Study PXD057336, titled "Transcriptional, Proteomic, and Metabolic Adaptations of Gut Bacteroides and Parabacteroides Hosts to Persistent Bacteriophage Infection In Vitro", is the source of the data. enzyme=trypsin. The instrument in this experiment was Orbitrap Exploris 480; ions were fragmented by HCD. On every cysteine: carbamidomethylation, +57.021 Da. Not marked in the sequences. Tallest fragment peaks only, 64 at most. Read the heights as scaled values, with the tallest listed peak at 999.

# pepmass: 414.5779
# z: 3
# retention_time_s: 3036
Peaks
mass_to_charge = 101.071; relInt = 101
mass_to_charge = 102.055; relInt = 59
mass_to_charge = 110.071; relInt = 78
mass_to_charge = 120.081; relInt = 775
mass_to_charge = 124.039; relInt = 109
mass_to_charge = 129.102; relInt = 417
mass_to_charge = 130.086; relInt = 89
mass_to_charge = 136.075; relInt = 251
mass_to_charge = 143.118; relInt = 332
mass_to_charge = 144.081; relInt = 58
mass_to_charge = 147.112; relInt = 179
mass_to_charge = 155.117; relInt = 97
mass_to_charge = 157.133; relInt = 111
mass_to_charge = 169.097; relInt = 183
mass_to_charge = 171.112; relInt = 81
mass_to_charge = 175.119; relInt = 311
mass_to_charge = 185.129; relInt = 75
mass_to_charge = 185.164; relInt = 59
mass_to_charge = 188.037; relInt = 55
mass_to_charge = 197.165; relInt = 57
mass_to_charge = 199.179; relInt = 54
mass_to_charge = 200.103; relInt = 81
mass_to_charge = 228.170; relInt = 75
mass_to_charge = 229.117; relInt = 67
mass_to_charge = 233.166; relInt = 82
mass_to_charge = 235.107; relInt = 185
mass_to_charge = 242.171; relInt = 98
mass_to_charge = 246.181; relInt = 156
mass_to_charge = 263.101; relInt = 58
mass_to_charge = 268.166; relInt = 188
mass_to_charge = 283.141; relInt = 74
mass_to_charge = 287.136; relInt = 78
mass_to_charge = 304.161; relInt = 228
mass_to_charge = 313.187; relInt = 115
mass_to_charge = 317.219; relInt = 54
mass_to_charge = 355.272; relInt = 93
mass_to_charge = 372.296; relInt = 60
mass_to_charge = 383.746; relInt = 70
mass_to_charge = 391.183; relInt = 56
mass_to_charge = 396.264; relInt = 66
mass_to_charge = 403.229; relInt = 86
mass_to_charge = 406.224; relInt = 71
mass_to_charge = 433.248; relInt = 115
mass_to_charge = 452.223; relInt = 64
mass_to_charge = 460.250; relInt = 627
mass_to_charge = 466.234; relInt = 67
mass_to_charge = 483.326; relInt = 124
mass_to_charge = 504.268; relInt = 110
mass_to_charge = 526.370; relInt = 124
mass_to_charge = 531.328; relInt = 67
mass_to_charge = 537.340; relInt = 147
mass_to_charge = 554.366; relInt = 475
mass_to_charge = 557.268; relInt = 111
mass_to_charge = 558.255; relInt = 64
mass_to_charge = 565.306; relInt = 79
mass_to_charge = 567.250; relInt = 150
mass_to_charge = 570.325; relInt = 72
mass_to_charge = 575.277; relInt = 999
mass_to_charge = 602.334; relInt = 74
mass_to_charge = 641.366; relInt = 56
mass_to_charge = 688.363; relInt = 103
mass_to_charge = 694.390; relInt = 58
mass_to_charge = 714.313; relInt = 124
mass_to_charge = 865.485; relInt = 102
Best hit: KIIQALDGVER
Confidence: 99%
Modified residues: none | Monoisotopic mass: 1240.7139 Da | Error: -1.7 ppm | Measured neutral mass: 1240.712 Da | Residues the ladder does not order: K1-I3
Assignments: imm(Q) 101.071, imm(E) 102.055, y1 175.119, b4²⁺ 242.171, y2-NH3 287.136, y2 304.161, int(IQA) 313.187, b3 355.272, y3 403.229, y4 460.250, b4 483.326, a5 526.370, b5-NH3 537.340, b5 554.366, y5-H2O 557.268, y5-NH3 558.255, y5 575.277, y6 688.363